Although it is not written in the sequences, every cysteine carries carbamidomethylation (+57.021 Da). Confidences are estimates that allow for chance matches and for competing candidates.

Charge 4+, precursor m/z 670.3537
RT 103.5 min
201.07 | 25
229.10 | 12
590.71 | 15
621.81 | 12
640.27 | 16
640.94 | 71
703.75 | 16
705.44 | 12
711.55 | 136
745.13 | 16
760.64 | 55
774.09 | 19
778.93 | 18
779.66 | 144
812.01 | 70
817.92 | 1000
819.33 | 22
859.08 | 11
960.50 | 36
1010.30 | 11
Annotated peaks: b2 at 229.10, y20 3+ at 711.55, y23 3+ at 817.92, y18 2+ at 960.50
Sequence: DIDGFLVGGASLKPEFHNIVNVHSL
Match confidence: 0.90
Molecular formula: C122H188N32O36
Calculated mass: 2677.3864 Da
Cleavages seen: 3 of 24
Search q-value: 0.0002
Protein's organism: Schizosaccharomyces pombe
Measured neutral mass: 2677.386 Da
Residues the ladder does not order: D1-I2, D3-F5, L6-V7, G8-L25

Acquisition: The analysed material came from Schizosaccharomyces pombe OY26. The sample: strain: oy26; material: whole cell lysate; extract: in-gel digest with AspN. Digested with Asp-N. Mass spectrometer: LTQ Orbitrap Elite. Fragmentation method: CID. Fragment masses are of low resolution, good to about 0.5 m/z.